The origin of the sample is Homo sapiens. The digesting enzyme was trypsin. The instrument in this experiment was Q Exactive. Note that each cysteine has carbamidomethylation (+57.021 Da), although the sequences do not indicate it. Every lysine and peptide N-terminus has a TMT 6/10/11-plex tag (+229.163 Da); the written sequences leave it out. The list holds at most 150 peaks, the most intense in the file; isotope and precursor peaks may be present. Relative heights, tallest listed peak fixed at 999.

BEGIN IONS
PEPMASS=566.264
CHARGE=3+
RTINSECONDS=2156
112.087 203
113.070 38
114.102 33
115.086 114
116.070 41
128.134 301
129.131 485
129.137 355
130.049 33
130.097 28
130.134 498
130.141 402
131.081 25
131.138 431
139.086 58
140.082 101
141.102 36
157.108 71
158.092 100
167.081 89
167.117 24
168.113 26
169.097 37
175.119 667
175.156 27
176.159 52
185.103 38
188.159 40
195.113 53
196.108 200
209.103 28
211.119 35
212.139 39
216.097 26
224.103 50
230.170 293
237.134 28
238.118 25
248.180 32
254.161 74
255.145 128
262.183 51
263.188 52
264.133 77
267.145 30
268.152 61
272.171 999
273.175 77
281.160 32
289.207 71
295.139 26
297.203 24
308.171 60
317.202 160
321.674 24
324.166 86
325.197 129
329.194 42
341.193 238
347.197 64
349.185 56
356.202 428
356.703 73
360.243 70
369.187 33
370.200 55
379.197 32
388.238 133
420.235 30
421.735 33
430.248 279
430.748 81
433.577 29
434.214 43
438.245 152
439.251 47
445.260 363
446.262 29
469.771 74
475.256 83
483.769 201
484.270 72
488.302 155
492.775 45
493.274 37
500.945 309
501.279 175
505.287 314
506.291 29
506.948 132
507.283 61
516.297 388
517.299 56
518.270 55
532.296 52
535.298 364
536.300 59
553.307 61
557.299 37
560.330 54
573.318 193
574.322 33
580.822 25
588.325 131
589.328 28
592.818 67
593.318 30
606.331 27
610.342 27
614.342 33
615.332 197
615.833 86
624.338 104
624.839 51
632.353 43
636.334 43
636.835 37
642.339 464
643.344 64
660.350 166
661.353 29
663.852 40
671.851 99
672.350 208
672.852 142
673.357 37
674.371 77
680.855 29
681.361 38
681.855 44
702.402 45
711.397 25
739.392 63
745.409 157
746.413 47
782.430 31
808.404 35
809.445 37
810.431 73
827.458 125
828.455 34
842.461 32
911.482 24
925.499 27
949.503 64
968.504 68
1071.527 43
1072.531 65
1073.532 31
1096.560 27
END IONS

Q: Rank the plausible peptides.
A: SAGAGS[+79.9663]PARPPS[+79.9663]PR, probability 99%

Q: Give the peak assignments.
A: 175.12 -> y1 | 272.17 -> y2 | 317.20 -> b1 | 388.24 -> b2 | 445.26 -> b3 | 516.30 -> b4 | 573.32 -> b5 | 157.11 -> y1-H2O | 158.09 -> y1-NH3 | 254.16 -> y2-H2O | 255.15 -> y2-NH3 | 341.19 -> y3-H3PO4 | 438.25 -> y4-H3PO4 | 535.30 -> y5-H3PO4 | 268.15 -> y5-H3PO4²⁺ | 430.25 -> y8-H3PO4²⁺ | 642.34 -> b6-H3PO4 | 739.39 -> b7-H3PO4 | 810.43 -> b8-H3PO4 | 483.77 -> b9-H3PO4²⁺ | 532.30 -> b10-H3PO4²⁺ | 580.82 -> b11-H3PO4²⁺ | 289.21 -> a1 | 360.24 -> a2 | 488.30 -> a4 | 141.10 -> int(PA-CO) | 167.12 -> int(PP-CO) | 169.10 -> int(PA) | 195.11 -> int(PP) | 325.20 -> int(PAR) | 112.09 -> imm. R-NH3 | 230.17 -> whole tag | 128.13 -> tag reporter | 129.13 -> tag reporter | 129.14 -> tag reporter | 130.13 -> tag reporter | 130.14 -> tag reporter | 131.14 -> tag reporter | 273.18 -> y2 M+1 | 430.75 -> y8-H3PO4²⁺ M+1 | 439.25 -> y4-H3PO4 M+1 | 446.26 -> b3 M+1 | 484.27 -> b9-H3PO4²⁺ M+1 | 517.30 -> b4 M+1 | 536.30 -> y5-H3PO4 M+1 | 574.32 -> b5 M+1 | 643.34 -> b6-H3PO4 M+1

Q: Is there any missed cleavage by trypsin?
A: There are none.

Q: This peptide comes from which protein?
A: U7 snRNA-associated Sm-like protein LSm11 (LSM11, P83369), residues 10 to 23.

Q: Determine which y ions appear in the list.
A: y1 and y2.

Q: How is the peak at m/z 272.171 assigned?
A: The ion at m/z 272.171 is y2, corresponding to the last 2 residues (PR), charge 1+.